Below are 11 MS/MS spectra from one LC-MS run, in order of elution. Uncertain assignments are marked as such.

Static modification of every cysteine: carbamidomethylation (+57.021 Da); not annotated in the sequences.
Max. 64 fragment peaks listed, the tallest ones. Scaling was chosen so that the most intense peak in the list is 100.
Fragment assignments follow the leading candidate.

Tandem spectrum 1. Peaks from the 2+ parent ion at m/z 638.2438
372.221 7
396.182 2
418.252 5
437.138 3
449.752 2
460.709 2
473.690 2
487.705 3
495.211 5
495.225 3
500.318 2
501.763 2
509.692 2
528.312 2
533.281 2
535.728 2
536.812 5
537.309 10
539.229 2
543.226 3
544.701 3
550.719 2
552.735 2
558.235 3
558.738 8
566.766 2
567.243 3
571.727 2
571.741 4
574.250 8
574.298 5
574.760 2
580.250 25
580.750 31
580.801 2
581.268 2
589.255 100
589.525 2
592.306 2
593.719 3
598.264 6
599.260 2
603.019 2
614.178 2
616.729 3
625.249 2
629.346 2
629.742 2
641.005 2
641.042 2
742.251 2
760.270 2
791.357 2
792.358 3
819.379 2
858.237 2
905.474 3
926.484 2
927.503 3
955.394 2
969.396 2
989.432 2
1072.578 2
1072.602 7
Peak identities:
  418.252 y3 +SRR
  533.281 y4 +D
  791.357 y6 +EE
  396.182 y6^2
  460.709 y7^2 +E
  614.178 b5
  858.237 b7 +ED
  989.432 y8-H3PO4
  495.211 y8-H3PO4^2
  760.270 b7-H3PO4
  589.255 prec-H3PO4^2
  629.742 prec-NH3^2
Suggested sequence: TSS[Phospho]EEEDSRR [fairly confident, 85%] / TS[Phospho]SEEEDSRR [doubtful, 10%] / T[Phospho]SSEEEDSRR [doubtful, 5%]
Elemental formula: C44H75N16O26P; Precursor error: -3.6 ppm; Protein: Inositol hexakisphosphate and diphosphoinositol-pentakisphosphate kinase 2 (PPIP5K2, O43314)

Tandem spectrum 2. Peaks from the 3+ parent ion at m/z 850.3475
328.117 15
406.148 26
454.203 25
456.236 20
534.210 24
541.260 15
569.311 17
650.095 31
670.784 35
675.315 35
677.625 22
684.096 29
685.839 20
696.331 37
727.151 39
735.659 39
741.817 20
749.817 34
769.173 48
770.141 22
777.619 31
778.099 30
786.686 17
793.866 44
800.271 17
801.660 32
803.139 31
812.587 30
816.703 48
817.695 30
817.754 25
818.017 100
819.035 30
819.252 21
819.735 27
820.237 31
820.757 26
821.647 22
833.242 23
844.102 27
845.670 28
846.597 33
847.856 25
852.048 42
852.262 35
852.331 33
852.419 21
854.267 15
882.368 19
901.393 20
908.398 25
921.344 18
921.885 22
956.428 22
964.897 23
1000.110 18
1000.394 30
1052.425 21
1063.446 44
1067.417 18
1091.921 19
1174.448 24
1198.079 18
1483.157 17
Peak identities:
  541.260 y5
  454.203 y9^2
  1067.417 y10 +C
  534.210 y10^2
  921.885 y19^2
  741.817 b15^2
  1091.921 b22^2
  696.331 b7-H3PO4
  921.344 b9-NH3
  817.695 prec-H3PO4^3
Suggested sequence: RTS[Phospho]PANSSGDSAIASCHDGGSSYGK [leaning, 65%] / RTSPANS[Phospho]SGDSAIASCHDGGSSYGK [doubtful, 10%] / RT[Phospho]SPANSSGDSAIASCHDGGSSYGK [doubtful, 5%]

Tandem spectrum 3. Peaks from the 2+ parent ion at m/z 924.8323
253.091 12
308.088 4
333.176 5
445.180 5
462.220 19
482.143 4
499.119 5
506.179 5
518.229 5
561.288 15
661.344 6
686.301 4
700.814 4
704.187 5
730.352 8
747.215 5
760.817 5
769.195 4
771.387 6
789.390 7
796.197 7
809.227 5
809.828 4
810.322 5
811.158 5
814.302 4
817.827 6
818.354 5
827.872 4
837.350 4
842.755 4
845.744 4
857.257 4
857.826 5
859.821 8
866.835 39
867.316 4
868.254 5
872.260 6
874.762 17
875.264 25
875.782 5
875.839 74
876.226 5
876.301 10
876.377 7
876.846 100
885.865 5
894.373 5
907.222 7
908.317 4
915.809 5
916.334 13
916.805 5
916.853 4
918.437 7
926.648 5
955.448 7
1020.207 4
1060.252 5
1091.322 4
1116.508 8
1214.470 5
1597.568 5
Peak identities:
  333.176 y3 +GEK
  462.220 y4 +E
  561.288 y5 +V
  789.390 y7 +EV
  918.437 y8 +E
  1214.470 y10 +S[Phospho]E
  867.316 y14^2
  253.091 b2 +DH
  1060.252 b8
  771.387 y7-H2O
  1116.508 y10-H3PO4
  1091.322 b9-H3PO4
  875.839 prec-H3PO4^2
  915.809 prec-H2O^2
  916.334 prec-NH3^2
Suggested sequence: DHSS[Phospho]QS[Phospho]EEEVVEGEK [tentative, 45%] / DHS[Phospho]SQS[Phospho]EEEVVEGEK [tentative, 45%] / DHS[Phospho]S[Phospho]QSEEEVVEGEK [doubtful, 5%]
Protein: BCL2/adenovirus E1B 19 kDa protein-interacting protein 3-like (BNIP3L, O60238)

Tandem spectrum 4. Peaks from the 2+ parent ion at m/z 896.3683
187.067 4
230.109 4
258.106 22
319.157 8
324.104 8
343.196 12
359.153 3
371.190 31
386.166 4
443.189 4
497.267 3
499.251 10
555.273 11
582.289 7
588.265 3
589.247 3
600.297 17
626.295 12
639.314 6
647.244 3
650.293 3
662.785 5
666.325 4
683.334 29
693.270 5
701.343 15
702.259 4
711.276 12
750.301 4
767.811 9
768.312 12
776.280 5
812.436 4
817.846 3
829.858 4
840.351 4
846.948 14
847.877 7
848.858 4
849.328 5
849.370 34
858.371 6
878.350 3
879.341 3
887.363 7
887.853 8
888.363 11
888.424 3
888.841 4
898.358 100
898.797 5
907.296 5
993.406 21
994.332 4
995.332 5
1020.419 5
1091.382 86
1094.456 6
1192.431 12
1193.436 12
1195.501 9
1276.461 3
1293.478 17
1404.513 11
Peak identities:
  319.157 y3 +DGK
  907.296 y7
  994.332 y8 +S
  1091.382 y9 +P
  1192.431 y10 +T
  1293.478 y11 +T
  647.244 y11^2
  711.276 y12^2 +Q
  767.811 y13^2 +I
  258.106 b3 +DAA
  371.190 b4 +I
  499.251 b5 +Q
  600.297 b6 +T
  701.343 b7 +T
  993.406 y9-H3PO4
  1094.456 y10-H3PO4
  1195.501 y11-H3PO4
  1276.461 y11-NH3
  1404.513 y12-NH3
  702.259 y12-H2O^2
  582.289 b6-H2O
  683.334 b7-H2O
  343.196 a4
  887.363 prec-H2O^2
  887.853 prec-NH3^2
  768.312 y13^2 iso1
  995.332 y8 iso1
  1193.436 y10 iso1
Suggested sequence: DAAIQTTPSCNS[Phospho]FDGK [fairly confident, 95%] / DAAIQTTPS[Phospho]CNSFDGK [doubtful, 5%]
Elemental formula: C70H111N20O31PS; Precursor error: +2.1 ppm; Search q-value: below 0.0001; Protein: Cordon-bleu protein-like 1 (COBLL1, Q53SF7)

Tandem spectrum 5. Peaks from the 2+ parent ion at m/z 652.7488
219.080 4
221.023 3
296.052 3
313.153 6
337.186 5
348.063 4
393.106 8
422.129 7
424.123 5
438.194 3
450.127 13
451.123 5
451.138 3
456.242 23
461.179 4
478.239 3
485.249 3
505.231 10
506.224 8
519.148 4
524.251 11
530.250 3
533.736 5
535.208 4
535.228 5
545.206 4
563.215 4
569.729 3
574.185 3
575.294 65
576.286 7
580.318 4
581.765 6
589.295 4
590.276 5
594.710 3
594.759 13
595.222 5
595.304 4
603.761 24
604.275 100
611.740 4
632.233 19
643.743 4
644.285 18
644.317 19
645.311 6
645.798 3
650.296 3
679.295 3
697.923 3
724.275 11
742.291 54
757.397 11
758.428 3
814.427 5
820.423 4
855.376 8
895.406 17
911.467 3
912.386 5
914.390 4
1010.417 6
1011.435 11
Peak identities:
  478.239 y4
  575.294 y5 +P
  742.291 y6 +S[Phospho]
  563.215 b5
  644.317 y6-H3PO4
  724.275 y6-H2O
  545.206 b5-H2O
  632.233 b6-H3PO4
  603.761 prec-H3PO4^2
  643.743 prec-H2O^2
Suggested sequence: DSVTCS[Phospho]PGM[Oxidation]VR [fairly confident, 90%]
Elemental formula: C47H82N15O22PS2; Precursor error: -8.2 ppm; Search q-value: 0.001; Protein: DnaJ homolog subfamily C member 1 (DNAJC1, Q96KC8)

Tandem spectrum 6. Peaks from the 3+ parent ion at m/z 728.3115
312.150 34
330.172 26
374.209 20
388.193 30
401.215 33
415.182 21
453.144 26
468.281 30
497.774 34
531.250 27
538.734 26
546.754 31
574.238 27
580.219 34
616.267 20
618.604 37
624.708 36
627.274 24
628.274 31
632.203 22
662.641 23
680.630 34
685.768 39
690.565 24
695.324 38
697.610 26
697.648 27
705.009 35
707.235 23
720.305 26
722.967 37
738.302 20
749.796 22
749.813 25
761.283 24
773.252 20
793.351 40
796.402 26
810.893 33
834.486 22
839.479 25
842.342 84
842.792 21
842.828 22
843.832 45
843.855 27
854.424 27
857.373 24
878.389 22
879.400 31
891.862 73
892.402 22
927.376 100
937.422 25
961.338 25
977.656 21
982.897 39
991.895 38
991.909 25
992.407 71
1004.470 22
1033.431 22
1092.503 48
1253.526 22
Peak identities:
  842.342 y13^2
  891.862 y14^2 +V
  927.376 y15^2 +A
  991.909 y16^2 +E
  330.172 b3 +LSE
  793.351 y13-H3PO4^2
  878.389 y15-H3PO4^2
  982.897 y16-H2O^2
  312.150 b3-H2O
  796.402 b7-H2O
Suggested sequence: LSEAVWQPEEHYSSS[Phospho]PEK [doubtful, 30%] / LSEAVWQPEEHYS[Phospho]SSPEK [doubtful, 20%] / LSEAVWQPEEHYSS[Phospho]SPEK [doubtful, 10%]

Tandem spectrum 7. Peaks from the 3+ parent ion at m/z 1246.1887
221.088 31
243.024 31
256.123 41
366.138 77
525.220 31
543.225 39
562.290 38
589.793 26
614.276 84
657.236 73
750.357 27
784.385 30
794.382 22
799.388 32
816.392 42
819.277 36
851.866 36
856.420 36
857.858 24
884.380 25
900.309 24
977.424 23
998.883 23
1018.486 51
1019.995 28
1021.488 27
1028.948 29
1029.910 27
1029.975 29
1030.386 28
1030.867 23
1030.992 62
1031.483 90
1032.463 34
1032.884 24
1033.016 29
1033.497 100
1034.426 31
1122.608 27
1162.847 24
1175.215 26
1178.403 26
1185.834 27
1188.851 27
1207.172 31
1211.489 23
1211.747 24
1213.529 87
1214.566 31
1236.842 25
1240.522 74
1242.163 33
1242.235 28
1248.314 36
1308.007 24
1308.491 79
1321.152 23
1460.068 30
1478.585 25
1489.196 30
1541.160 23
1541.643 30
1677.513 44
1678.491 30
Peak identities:
  784.385 y8
  1122.608 y12
  998.883 b20^2
  1308.007 b25^2
  525.220 b6-H3PO4
  884.380 b19-H3PO4^2
  1213.529 prec-H3PO4^3
  1240.522 prec-NH3^3
Suggested sequence: S[Phospho]PASAEAPGDSGERSEGEAMEICSEPVAASPAPAGER [doubtful, 30%] / SPASAEAPGDSGERSEGEAMEICS[Phospho]EPVAASPAPAGER [doubtful, 10%] / SPASAEAPGDS[Phospho]GERSEGEAMEICSEPVAASPAPAGER [doubtful, 10%] / SPASAEAPGDSGERS[Phospho]EGEAMEICSEPVAASPAPAGER [doubtful, 5%]

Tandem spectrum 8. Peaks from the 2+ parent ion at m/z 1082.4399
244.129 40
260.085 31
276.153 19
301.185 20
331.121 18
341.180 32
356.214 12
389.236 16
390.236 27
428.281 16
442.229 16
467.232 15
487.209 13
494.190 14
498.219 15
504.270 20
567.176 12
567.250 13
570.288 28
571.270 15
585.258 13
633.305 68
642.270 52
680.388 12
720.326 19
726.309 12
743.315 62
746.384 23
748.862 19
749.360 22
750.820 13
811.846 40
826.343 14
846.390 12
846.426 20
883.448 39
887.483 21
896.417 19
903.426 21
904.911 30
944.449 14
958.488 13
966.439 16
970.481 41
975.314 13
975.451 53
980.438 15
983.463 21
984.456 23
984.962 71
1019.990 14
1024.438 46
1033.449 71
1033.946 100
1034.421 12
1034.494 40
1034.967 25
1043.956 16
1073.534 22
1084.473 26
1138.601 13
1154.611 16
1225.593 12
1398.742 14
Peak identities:
  276.153 y2 +EK
  389.236 y3 +L
  504.270 y4 +D
  633.305 y5 +E
  746.384 y6 +I
  883.448 y7 +H
  970.481 y8 +S
  260.085 b3 +GSD
  331.121 b4 +A
  1225.593 y11-H3PO4
  811.846 y14-H3PO4^2
  642.270 b7-H3PO4
  743.315 b8-H3PO4
  1033.449 prec-H3PO4^2
  1033.946 prec-H3PO4^2 iso1
Suggested sequence: GSDALS[Phospho]ETSS[Phospho]VSHIEDLEK [tentative, 40%] / GSDALS[Phospho]ETS[Phospho]SVSHIEDLEK [doubtful, 30%] / GSDALSET[Phospho]SS[Phospho]VSHIEDLEK [doubtful, 15%] / GSDALSET[Phospho]S[Phospho]SVSHIEDLEK [doubtful, 10%]
Protein: Pyridoxal-dependent decarboxylase domain-containing protein 1 (PDXDC1, Q6P996)

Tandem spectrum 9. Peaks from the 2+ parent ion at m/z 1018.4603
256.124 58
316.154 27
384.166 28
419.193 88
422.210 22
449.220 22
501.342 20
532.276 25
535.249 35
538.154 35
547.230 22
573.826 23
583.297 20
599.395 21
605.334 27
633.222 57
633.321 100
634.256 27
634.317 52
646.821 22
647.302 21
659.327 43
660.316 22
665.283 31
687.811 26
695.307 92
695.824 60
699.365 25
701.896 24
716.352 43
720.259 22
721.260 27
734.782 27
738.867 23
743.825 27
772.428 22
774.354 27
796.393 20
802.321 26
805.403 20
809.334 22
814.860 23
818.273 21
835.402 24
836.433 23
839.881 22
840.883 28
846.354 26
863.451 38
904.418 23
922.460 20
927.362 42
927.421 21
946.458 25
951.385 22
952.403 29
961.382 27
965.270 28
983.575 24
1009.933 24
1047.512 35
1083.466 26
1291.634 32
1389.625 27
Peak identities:
  633.321 y6
  951.385 y8 +HT[Phospho]
  1389.625 y12
  695.307 y12^2
  419.193 b4
  532.276 b5 +L
  647.302 b6 +D
  716.352 y7-H3PO4
  1291.634 y12-H3PO4
  743.825 y13-H2O^2
  1009.933 prec-NH3^2
Suggested sequence: [Acetyl]-AAAYLDPNLNHT[Phospho]PNSSTK [fairly confident, 90%]
Elemental formula: C84H131N24O33P; Precursor error: +0.6 ppm; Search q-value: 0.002; Protein: Focal adhesion kinase 1 (PTK2, Q05397)

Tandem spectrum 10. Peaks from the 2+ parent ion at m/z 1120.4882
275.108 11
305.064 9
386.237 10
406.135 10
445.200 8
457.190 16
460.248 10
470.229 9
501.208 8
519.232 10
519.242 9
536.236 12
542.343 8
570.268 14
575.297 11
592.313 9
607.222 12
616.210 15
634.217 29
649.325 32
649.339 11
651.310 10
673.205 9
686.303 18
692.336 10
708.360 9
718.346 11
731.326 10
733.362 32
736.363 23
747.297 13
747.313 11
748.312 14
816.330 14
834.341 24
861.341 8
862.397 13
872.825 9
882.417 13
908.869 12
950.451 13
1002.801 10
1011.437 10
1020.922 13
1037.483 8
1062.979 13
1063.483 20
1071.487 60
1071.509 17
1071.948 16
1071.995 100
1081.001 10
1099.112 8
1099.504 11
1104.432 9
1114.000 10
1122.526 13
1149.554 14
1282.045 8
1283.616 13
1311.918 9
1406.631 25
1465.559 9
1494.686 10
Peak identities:
  460.248 y4
  733.362 y6 +CL
  862.397 y7 +E
  1149.554 y10 +STV
  1406.631 y12 +PC
  305.064 b2 +S[Phospho]H
  634.217 b5 +ESL
  747.313 b6 +L
  834.341 b7 +S
  536.236 b5-H3PO4
  616.210 b5-H2O
  649.325 b6-H3PO4
  736.363 b7-H3PO4
  816.330 b7-H2O
  1071.509 prec-H3PO4^2
Suggested sequence: S[Phospho]HESLLSPCSTVECLDLGR [fairly confident, 85%]
Elemental formula: C88H147N26O36PS2; Precursor error: -1.4 ppm; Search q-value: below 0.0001; Protein: Ras GTPase-activating protein nGAP (RASAL2, Q9UJF2)

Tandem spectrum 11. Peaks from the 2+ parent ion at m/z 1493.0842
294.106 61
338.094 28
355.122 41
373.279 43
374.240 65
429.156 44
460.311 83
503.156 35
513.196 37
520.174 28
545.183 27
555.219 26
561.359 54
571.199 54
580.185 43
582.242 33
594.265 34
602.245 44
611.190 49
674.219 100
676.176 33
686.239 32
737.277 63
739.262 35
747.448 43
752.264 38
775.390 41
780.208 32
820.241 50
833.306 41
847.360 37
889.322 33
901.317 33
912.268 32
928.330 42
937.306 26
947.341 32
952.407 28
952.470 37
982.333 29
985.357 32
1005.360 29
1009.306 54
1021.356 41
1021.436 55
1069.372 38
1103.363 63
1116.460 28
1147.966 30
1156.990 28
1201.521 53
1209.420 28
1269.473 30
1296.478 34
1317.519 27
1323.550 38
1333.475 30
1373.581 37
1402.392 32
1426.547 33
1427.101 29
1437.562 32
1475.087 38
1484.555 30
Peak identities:
  373.279 y3 +ILK
  460.311 y4 +S
  561.359 y5 +T
  747.448 y7 +SV
  674.219 b6
  1147.966 y21-NH3^2
  355.122 b3-H2O
  928.330 b9-H2O
  1484.555 prec-NH3^2
Suggested sequence: ENEEGDTGNWYSSDEDEGGS[Phospho]SVTSILK [doubtful, 20%] / ENEEGDTGNWYS[Phospho]SDEDEGGSSVTSILK [doubtful, 15%] / ENEEGDTGNWYSS[Phospho]DEDEGGSSVTSILK [doubtful, 10%] / ENEEGDTGNWYSSDEDEGGSS[Phospho]VTSILK [doubtful, 5%]

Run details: The biological material was derived from Homo sapiens. The peptides result from digestion with trypsin. Analysis was carried out on autoflex.